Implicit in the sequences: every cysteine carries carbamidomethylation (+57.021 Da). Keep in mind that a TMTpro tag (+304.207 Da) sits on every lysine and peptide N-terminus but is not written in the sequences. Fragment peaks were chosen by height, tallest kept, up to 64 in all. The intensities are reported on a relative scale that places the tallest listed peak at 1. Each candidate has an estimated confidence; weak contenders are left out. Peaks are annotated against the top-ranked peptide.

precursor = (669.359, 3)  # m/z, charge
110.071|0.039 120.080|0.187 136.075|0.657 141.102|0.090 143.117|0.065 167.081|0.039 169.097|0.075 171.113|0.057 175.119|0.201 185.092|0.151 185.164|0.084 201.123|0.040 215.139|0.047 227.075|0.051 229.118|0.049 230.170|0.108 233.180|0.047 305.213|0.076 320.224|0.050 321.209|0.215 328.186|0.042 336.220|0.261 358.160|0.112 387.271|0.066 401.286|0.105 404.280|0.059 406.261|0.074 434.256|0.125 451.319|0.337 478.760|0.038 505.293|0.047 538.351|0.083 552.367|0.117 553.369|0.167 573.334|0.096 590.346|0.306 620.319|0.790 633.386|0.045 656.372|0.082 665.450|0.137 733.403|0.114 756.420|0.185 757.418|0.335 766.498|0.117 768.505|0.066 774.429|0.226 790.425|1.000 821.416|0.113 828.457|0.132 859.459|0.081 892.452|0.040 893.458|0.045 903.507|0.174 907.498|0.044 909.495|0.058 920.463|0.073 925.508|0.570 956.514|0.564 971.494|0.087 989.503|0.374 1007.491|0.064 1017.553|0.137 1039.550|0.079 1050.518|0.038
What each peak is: 175.119 y1 | 305.213 cleaved tag | 401.286 y3 | 406.261 a1 | 434.256 b1 | 505.293 b2 | 573.334 y5 | 620.319 b3 | 656.372 y6-CH4SO | 733.403 b4 | 757.418 y7-CH4SO | 790.425 b5 | 821.416 y7 | 828.457 y8-CH4SO | 892.452 y8 | 893.458 y8 isotope | 903.507 b6 | 925.508 y9-CH4SO | 971.494 y9-H2O | 989.503 y9 | 1017.553 b7 | 1039.550 y10-CH4SO
Peptide: EADLGLNPATM[Oxidation]GDIIR
Confidence: secure, 99%
Could also be: n/a
Modified residues: oxidation on M11
Molecular formula: C79[13C]7H145N21[15N]2O29S
Calculated mass: 2005.0475 Da
Stretches of unproven order: T10-M11, G12-D13

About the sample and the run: Proteins were digested with trypsin. Analysis was carried out on Orbitrap Exploris 480. Fragment peaks have been charge-reduced to 1+ wherever their charge could be determined.